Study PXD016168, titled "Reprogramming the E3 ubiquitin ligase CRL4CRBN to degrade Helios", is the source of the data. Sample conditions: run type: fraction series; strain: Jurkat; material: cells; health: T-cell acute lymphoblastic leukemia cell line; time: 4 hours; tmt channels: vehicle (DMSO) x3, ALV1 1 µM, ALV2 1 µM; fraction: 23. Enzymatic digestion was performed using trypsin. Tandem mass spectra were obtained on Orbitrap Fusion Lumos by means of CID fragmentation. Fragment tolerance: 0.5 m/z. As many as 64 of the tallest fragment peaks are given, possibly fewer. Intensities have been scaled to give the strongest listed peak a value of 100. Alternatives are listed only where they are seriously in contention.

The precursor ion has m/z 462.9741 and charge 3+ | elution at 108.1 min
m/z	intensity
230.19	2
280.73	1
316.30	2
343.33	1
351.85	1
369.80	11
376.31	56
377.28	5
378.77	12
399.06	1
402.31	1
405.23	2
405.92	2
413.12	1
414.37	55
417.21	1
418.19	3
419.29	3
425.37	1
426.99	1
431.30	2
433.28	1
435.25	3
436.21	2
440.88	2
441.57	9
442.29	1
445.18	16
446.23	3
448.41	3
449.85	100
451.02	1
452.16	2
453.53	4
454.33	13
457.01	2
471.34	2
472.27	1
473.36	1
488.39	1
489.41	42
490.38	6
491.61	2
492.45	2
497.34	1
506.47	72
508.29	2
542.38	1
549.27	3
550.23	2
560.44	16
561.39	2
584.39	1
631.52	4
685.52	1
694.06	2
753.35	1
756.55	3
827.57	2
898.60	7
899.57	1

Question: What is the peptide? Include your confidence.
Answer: [+229.1629]-GLALTAAAIK[+229.1629], probability 0.99

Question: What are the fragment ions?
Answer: {"376.31": "y1", "489.41": "y2", "560.44": "y3", "631.52": "y4", "471.34": "b3", "756.55": "b6", "378.77": "b6^2+", "827.57": "b7", "414.37": "b7^2+", "898.60": "b8", "449.85": "b8^2+", "506.47": "b9^2+", "454.33": "b3-17", "369.80": "b6-18^2+", "440.88": "b8-18^2+", "377.28": "y1 iso1", "490.38": "y2 iso1", "561.39": "y3 iso1", "899.57": "b8 iso1"}